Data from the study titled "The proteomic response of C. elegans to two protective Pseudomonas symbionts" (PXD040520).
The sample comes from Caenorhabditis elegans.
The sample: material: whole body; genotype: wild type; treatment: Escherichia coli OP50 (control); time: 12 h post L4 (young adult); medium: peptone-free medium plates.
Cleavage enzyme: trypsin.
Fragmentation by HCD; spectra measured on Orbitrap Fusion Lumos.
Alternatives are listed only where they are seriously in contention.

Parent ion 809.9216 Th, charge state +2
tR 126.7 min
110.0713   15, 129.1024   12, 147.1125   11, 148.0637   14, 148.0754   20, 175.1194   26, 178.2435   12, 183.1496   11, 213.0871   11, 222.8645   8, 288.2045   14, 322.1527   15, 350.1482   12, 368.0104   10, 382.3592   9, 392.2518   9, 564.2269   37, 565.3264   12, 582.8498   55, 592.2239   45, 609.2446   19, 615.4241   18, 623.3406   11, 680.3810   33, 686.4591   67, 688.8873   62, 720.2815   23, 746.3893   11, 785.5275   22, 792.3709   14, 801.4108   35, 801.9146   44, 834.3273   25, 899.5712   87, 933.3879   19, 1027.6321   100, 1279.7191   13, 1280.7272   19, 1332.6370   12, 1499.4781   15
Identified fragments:
175.1194: y(1)
288.2045: y(2)
615.4241: y(5)
686.4591: y(6)
785.5275: y(7)
899.5712: y(8)
1027.6321: y(9)
582.8498: y(10) 2+
1279.7191: y(11)
688.8873: y(12) 2+
592.2239: b(5)
720.2815: b(6)
834.3273: b(7)
933.3879: b(8)
680.3810: y(12)-NH3 2+
564.2269: a(5)
801.4108: prec-NH3 2+
213.0871: internal-PD
350.1482: internal-PDH
110.0713: imm H
801.9146: prec-NH3 2+ iso1
1280.7272: y(11) iso1
Best hit: C[+39.9949]VPDHQNVATLILR
Posterior probability: 0.75
Precursor neutral mass: 1617.829 Da